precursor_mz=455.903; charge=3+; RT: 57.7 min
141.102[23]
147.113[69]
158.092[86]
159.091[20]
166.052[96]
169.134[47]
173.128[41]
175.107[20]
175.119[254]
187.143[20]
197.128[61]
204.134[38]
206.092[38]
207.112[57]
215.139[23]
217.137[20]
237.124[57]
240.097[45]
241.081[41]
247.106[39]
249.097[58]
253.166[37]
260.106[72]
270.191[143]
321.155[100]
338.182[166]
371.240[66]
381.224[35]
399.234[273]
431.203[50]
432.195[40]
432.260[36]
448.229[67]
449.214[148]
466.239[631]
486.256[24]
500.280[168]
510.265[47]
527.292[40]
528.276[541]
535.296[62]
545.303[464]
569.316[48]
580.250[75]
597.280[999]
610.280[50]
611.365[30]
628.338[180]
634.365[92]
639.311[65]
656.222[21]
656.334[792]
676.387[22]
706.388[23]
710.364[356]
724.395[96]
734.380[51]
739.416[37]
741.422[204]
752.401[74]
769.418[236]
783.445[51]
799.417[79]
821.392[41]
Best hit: RLEEQLMQYR, probability 99%
Chemical formula: C58H96N18O18S
Intensity explained: 72%
Backbone bonds with an ion: 8 of 9
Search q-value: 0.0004
Peak assignments: 158.092 -> y1-NH3, 175.119 -> y1, 253.166 -> b2-NH3, 260.106 -> internal-MQ, 270.191 -> b2, 321.155 -> y2-NH3, 338.182 -> y2, 371.240 -> a3, 381.224 -> b3-H2O, 399.234 -> b3, 448.229 -> y3-H2O, 449.214 -> y3-NH3, 466.239 -> y3, 500.280 -> a4, 510.265 -> b4-H2O, 528.276 -> b4, 580.250 -> y4-NH3, 597.280 -> y4, 628.338 -> a5, 639.311 -> b5-NH3, 656.334 -> b5, 710.364 -> y5, 741.422 -> a6, 769.418 -> b6, 821.392 -> y6-NH3

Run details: Biological source: Rattus norvegicus. Sample details: material: beta cell line (insulinoma cells); extract: anti-FLAG co-immunoprecipitate, on-bead tryptic digest. Protein digestion was performed with trypsin. Data were collected with HCD fragmentation on Q Exactive.